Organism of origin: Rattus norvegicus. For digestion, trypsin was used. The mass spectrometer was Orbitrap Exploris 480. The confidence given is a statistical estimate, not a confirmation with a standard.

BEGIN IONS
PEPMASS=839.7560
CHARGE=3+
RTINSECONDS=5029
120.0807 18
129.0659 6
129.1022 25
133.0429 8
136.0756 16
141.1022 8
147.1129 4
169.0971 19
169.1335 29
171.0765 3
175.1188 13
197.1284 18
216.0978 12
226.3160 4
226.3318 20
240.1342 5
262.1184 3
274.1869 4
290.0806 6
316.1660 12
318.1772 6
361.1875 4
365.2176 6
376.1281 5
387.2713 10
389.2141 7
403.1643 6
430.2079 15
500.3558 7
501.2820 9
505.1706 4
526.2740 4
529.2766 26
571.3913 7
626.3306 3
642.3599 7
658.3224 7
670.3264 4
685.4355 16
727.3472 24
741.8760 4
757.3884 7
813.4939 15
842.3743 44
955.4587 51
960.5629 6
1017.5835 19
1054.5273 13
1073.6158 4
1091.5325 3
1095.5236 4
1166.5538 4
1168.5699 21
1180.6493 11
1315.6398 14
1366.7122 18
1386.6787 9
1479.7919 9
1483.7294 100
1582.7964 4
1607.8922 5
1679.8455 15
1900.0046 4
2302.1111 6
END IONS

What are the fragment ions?
175.1188 is y1 +R; 274.1869 is y2 +V; 387.2713 is y3 +L; 500.3558 is y4 +I; 571.3913 is y5 +A; 685.4355 is y6 +N; 813.4939 is y7 +Q; 960.5629 is y8 +F; 1017.5835 is y9 +G; 1180.6493 is y10 +Y; 1366.7122 is y12 +GE; 1479.7919 is y13 +L; 1607.8922 is y14 +K; 1900.0046 is y16 +YE; 216.0978 is b2 +TN; 376.1281 is b3 +C(+57.02); 505.1706 is b4 +E; 403.1643 is int(C(+57.02)EL); 120.0807 is immonium F; 133.0429 is immonium C(cam); 136.0756 is immonium Y

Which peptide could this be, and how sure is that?
TNC(+57.02)ELYEKLGEYGFQNAILVR
Confidence in the match: very strong

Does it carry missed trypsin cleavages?
The count is 1, after K8.

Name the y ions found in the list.
y1, y2, y3, y4, y5, y6, y7, y8, y9, y10, y12, y13, y14 and y16.